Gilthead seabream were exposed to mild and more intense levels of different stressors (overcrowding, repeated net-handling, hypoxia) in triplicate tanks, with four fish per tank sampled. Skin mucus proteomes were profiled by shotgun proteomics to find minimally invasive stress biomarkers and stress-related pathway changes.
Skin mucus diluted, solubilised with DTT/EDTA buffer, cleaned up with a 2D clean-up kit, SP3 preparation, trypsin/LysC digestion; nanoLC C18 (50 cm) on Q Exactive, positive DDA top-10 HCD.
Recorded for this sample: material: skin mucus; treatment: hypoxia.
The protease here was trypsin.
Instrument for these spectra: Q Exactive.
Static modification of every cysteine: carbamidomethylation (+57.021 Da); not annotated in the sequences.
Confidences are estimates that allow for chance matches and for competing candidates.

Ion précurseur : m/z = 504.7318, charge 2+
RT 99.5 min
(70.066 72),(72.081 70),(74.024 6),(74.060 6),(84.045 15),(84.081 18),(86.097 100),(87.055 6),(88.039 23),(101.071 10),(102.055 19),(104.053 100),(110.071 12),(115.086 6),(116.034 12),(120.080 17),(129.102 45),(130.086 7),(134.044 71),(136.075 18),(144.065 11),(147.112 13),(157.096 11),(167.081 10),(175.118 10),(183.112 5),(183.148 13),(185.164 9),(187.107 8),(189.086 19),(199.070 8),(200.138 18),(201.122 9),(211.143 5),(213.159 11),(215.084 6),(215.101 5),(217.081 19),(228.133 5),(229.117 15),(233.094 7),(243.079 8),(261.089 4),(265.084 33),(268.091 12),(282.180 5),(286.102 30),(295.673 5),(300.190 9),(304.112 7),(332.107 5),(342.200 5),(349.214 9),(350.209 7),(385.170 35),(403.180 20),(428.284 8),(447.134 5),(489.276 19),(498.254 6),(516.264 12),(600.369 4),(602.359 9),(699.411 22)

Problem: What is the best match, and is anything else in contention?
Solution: {"DTSVIVEMD": 0.99}

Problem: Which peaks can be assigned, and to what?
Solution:
104.053 imm M
86.097 imm L/I
134.044 y1
72.081 imm V
385.170 b4-H2O
265.084 y2
286.102 b3-H2O
88.039 a1
403.180 b4
217.081 b2
102.055 imm E
189.086 a2
84.045 imm E-H2O
229.117 VE internal
516.264 b5
116.034 y1-H2O
213.159 VI internal
185.164 VI-CO internal
201.122 VE-CO internal
300.190 SVI internal
243.079 EM-H2O internal
199.070 b2-H2O
187.107 SV internal
233.094 EM-CO internal
304.112 b3
498.254 b5-H2O
74.060 imm T
342.200 IVE internal
282.180 SVI-H2O internal
261.089 EM internal

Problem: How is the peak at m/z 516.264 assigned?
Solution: The peak at m/z 516.264 belongs to b5, i.e. the first 5 residues (DTSVI), charge 1+.

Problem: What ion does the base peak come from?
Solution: The peak at m/z 104.053 is imm M: the immonium ion of methionine.

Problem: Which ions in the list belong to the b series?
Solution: b2, b3, b4 and b5.